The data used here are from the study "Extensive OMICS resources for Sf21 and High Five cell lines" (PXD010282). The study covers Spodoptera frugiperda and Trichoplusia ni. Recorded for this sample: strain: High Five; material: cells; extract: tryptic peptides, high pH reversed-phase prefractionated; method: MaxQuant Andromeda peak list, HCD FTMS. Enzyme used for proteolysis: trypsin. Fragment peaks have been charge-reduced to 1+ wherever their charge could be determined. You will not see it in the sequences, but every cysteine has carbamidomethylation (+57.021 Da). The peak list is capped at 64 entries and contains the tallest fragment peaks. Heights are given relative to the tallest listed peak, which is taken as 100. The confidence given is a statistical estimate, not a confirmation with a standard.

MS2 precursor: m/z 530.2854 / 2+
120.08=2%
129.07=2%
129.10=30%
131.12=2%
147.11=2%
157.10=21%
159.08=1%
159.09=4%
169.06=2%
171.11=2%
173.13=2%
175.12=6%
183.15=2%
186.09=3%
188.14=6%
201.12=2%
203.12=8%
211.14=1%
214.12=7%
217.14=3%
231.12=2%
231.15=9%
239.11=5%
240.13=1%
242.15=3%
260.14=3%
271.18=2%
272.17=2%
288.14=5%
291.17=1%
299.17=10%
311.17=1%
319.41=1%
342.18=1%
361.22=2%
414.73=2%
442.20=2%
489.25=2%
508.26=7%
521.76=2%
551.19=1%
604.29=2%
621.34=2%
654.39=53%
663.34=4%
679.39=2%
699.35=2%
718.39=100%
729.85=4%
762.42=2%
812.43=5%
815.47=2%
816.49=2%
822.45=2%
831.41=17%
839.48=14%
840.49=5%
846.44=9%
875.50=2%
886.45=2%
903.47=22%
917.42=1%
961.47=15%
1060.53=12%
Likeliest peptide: (carb)-IGQPIM(ox)SVR - highly likely
Monoisotopic mass: 1058.5543 Da; Backbone bonds with an ion: 7 of 8; Measured neutral mass: 1058.556 Da
Ion assignments: y6 at 718.39, y6-64 at 654.39, a1 at 129.10, y8 at 903.47, b1 at 157.10, y8-64 at 839.48, y7 at 846.44, b2 at 214.12, y4 at 508.26, y1 at 175.12, int GQ at 186.09, b6 at 699.35, y8-17 at 886.45, int PI-28 at 183.15, y7-18(2+) at 414.73, y3 at 361.22, y5 at 621.34, y5(2+) at 311.17, b3 at 342.18, int PI at 211.14